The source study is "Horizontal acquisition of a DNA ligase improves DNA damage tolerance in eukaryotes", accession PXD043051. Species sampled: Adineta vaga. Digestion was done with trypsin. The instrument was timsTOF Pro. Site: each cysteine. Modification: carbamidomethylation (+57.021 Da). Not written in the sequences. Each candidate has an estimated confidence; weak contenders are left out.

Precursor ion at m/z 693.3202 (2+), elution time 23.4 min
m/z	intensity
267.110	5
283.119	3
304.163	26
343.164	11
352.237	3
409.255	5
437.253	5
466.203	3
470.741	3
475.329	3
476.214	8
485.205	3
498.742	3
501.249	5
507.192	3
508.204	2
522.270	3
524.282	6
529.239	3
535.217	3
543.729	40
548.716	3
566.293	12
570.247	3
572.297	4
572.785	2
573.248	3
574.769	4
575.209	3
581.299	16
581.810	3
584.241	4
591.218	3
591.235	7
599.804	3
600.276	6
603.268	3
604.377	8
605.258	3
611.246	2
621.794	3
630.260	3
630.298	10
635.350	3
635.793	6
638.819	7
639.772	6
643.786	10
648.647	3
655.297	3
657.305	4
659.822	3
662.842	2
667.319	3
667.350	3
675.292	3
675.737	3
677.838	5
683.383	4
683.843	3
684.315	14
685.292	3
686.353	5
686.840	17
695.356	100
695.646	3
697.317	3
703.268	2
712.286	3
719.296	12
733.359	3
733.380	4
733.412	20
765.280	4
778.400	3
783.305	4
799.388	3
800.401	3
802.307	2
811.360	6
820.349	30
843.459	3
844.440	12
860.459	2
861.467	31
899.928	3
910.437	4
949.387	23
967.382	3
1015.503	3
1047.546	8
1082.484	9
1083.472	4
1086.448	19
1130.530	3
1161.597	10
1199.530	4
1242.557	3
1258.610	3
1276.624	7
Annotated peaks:
543.729	y9++
820.349	y7+
304.163	y2+
949.387	y8+
1086.448	y9+
684.315	precursor-H2O++
719.296	y6+
566.293	b5+
643.786	y11++
1082.484	b10+
476.214	y4+
591.235	y5+
600.276	y10++
409.255	a4+
437.253	b4+
910.437	b8+
1199.530	y10+
667.350	b6+
535.217	y9-NH3++
Interpretation: VSIHETQDGDER (0.50); or VSLHETQDGDER (0.50)
The I/L forms fit the peaks equally well.
Precursor neutral mass: 1384.626 Da